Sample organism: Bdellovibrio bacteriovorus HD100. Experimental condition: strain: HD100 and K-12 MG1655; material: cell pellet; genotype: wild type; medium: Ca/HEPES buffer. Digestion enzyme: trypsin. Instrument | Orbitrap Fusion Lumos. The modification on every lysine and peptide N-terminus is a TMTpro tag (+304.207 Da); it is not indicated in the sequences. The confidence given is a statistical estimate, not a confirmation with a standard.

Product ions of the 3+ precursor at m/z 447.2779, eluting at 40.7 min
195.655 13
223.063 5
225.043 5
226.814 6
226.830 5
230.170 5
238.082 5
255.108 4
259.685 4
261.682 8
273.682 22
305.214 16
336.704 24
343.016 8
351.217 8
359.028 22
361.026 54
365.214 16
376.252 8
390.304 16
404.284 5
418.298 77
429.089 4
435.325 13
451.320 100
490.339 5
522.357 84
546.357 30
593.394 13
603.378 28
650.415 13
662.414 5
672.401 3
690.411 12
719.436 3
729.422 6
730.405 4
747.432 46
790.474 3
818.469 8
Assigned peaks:
m/z 451.320: y1+
m/z 522.357: y2+
m/z 261.682: y2++
m/z 593.394: y3+
m/z 650.415: y4+
m/z 418.298: b1+
m/z 546.357: b2+
m/z 603.378: b3+
m/z 690.411: b4+
m/z 747.432: b5+
m/z 818.469: b6+
m/z 719.436: y5-H2O+
m/z 672.401: b4-H2O+
m/z 729.422: b5-H2O+
m/z 730.405: b5-NH3+
m/z 390.304: a1+
m/z 662.414: a4+
m/z 790.474: a6+
m/z 305.214: tag ion
Best candidate: IQGSGAAK
Assignment confidence: confident
Mods: only the fixed ones | Elemental formula: C46[13C]14H104N12[15N]4O17 | Theoretical neutral mass: 1338.8116 Da | Precursor error: +0.2 ppm | Backbone bonds with an ion: 7 of 7 | Species: Bdellovibrio bacteriovorus | Order not fixed by the main ion series: none